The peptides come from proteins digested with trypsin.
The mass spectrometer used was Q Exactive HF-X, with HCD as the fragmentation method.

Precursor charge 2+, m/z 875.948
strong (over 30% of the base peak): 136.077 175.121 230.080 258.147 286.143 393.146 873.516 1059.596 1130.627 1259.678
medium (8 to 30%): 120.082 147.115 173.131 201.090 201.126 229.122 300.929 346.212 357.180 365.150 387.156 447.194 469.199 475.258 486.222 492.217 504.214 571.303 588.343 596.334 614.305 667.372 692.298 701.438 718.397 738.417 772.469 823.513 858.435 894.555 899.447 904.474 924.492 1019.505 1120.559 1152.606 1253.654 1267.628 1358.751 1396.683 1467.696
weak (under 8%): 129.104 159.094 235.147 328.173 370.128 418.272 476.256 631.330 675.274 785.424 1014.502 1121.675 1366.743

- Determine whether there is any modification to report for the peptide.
  No modifications to list.

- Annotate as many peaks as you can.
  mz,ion
147.115,y1
346.212,y3
475.258,y4
588.343,y5
772.469,y7
873.516,y8
1059.596,y9
1130.627,y10
1259.678,y11
1358.751,y12
230.080,b2
393.146,b3
492.217,b4
692.298,b6
129.104,y1-H2O
258.147,y2-NH3
675.274,b6-NH3
365.150,a3
201.090,int EA
201.126,int VE-CO
229.122,int VE
136.077,immonium Y
159.094,immonium W

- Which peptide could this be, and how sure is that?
  DNYVEAWTALIEAQK (99%)

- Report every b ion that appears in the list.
  b2, b3, b4 and b6.

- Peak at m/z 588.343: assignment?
  The signal at m/z 588.343 is annotated y5: the last 5 residues (IEAQK), charge 1+.

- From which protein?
  Aldo/keto reductase (KII88_06155, A0AB35FZS0, Leuconostoc gelidum), residues 118 to 132 (not unique: other genes encoding it, 1).